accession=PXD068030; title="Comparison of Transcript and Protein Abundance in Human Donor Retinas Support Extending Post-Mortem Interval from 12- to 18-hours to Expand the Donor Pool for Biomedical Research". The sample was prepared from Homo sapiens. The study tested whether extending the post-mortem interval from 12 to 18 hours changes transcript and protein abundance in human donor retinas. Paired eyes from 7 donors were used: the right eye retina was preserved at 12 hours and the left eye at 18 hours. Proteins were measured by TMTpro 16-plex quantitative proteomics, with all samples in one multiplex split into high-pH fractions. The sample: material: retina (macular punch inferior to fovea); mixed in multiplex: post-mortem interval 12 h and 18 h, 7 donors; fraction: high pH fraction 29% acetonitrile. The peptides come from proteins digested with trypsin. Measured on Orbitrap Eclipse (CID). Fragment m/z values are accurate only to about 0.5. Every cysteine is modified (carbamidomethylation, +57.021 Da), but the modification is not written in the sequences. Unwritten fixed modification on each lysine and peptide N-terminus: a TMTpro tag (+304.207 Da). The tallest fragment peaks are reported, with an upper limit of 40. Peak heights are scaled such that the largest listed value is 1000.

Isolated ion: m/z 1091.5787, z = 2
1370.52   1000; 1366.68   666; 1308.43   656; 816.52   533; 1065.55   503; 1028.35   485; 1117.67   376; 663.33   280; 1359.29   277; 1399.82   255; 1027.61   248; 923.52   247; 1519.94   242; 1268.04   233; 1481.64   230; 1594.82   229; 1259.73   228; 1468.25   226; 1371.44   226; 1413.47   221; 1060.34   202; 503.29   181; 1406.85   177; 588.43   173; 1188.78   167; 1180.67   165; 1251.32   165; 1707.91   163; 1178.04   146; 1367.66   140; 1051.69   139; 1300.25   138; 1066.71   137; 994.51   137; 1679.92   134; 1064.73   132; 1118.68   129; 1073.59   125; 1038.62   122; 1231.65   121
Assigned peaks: 503.29 -> y5; 588.43 -> b3; 663.33 -> y6; 816.52 -> b5; 923.52 -> y8; 994.51 -> y9; 1065.55 -> y10; 1066.71 -> y10 M+1; 1117.67 -> b8; 1118.68 -> b8 M+1; 1180.67 -> y11; 1188.78 -> b9; 1259.73 -> b10; 1366.68 -> y13; 1367.66 -> y13 M+1; 1406.85 -> b11; 1481.64 -> y14; 1519.94 -> b12; 1594.82 -> y15; 1679.92 -> b13; 1707.91 -> y16
Proposed sequence: GIILDSVDAAFICPGSSR
Confidence: confident, 99%
PTMs: only the fixed ones
Formula: C89[13C]7H157N23[15N]2O30S
Theoretical neutral mass: 2181.1424 Da
Precursor mass error: +0.2 ppm
Intensity explained: 51%
Backbone bonds with an ion: 11 of 17
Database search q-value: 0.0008
Measured neutral mass: 2181.143 Da
Specificity: one end was not made by the enzyme
Order taken from the database: G1-I2, S6-V7, P14-R18